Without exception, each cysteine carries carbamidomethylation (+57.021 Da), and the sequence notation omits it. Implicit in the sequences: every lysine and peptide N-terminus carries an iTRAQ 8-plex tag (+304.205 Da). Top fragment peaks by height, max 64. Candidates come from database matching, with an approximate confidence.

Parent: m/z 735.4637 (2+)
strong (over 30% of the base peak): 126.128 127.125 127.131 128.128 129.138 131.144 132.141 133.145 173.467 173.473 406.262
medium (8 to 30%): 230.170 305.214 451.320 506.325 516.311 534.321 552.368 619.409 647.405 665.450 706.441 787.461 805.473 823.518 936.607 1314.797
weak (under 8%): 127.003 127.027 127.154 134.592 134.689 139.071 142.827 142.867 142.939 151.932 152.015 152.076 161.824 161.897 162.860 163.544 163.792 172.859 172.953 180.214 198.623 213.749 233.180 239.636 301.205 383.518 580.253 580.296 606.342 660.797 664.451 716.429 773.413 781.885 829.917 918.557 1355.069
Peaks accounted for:
305.214,intact tag
406.262,b_1
451.320,y_1
506.325,a_2
516.311,b_2-H2O
534.321,b_2
552.368,y_2
619.409,a_3
647.405,b_3
665.450,y_3
716.429,b_4-H2O
787.461,b_5-H2O
805.473,b_5
823.518,y_5
918.557,b_6
936.607,y_6
Suggested sequence: TQLSAITK
Assignment confidence: 0.99
Molecular formula: C51[13C]14H116N16[15N]2O19; Calculated mass: 1468.9075 Da; Mass error: +3.7 ppm; Matched intensity: 22%; Bonds covered: 6 of 7; Protein: Uncharacterized protein YGR130C (YGR130C, P53278); Protein's organism: Saccharomyces cerevisiae; Neutral mass: 1468.913 Da

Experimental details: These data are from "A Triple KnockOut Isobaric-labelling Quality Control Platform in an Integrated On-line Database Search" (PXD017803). The sample was prepared from Saccharomyces cerevisiae. The protein sample was treated with trypsin for digestion. The method of fragmentation was HCD.